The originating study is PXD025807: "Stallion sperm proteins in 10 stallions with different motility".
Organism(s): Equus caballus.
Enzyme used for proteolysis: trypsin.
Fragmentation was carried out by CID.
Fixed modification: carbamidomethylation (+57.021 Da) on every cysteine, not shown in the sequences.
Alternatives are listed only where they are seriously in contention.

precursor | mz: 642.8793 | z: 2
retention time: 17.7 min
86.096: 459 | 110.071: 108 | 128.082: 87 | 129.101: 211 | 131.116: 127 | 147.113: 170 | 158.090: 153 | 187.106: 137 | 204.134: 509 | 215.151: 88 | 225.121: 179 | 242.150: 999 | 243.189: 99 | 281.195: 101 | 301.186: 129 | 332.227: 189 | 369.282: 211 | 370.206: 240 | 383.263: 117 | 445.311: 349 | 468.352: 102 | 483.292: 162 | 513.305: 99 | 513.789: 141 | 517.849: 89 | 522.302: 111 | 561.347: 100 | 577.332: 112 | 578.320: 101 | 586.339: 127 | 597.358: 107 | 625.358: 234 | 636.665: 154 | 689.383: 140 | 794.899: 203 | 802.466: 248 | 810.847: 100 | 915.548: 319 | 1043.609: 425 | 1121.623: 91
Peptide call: LQQLIEDLKGK
Reliability: 99%
Mods: none
Formula: C57H101N15O18
Monoisotopic mass: 1283.7449 Da
Error: -0.7 ppm
Bond coverage: 9 of 10
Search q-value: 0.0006
Protein match: Acrosin (ACR, F6ZRT9)
Protein positions: 369-379
Measured neutral mass: 1283.744 Da
Peaks accounted for:
ion	m/z
y1+	147.113
y2+	204.134
y3+	332.227
y4+	445.311
y6+	689.383
y7+	802.466
y8+	915.548
y9+	1043.609
y9++	522.302
y10++	586.339
b2+	242.150
b3+	370.206
b4+	483.292
y1-H2O+	129.101
y2-NH3+	187.106
y9-H2O++	513.305
y9-NH3++	513.789
y10-H2O++	577.332
b2-NH3+	225.121
b10-NH3+	1121.623
L/I immonium	86.096